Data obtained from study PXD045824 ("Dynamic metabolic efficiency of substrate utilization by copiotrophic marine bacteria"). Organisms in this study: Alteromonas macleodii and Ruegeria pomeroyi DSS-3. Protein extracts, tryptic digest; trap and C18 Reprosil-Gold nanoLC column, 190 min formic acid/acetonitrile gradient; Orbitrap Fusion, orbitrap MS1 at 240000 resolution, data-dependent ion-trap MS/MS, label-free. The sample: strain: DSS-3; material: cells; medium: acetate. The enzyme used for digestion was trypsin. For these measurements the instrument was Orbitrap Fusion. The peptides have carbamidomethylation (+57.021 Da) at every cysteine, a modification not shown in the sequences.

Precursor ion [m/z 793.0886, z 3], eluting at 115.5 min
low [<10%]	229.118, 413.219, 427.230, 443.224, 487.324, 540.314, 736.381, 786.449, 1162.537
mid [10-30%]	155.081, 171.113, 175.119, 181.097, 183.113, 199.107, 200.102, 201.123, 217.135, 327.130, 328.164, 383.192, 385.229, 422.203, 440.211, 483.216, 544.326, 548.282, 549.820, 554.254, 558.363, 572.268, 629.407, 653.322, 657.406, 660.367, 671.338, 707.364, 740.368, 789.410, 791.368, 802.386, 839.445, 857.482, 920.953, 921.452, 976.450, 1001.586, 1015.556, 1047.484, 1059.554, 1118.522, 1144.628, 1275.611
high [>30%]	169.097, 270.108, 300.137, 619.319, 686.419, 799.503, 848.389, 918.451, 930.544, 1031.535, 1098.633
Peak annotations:
- y4, 487.324
- y5 +A, 558.363
- y7 +GA, 686.419
- y8 +I, 799.503
- y9 +M, 930.544
- y10 +A, 1001.586
- y11 +P, 1098.633
- y11^2+, 549.820
- b2 +EV, 229.118
- b6, 572.268
- b7 +V, 671.338
- b5-H2O, 483.216
- b6-H2O, 554.254
- b7-H2O, 653.322
- b12-H2O, 1162.537
- a2, 201.123
- int. GAA, 200.102
- int. PAM, 300.137
- int. GAAQ, 328.164
- int. PAMI, 413.219
ID: EVGSQAVSYTTGVPAMIGAAQVLK
ID confidence: strong
Precursor error: +3.4 ppm; Bonds covered: 10 of 23; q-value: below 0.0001; Protein: Saccharopine dehydrogenase (SPO0601, Q5LVU4); Organism: Ruegeria pomeroyi; Measured neutral mass: 2376.244 Da
Probable co-eluting peptide: STPTFPPLMQGVAAQGGDAPFER [z=3] - y1 175.119, y4 548.282, y5 619.319, y7 791.368, y8 848.389, y9 976.450, y10 1047.484, y11 1118.522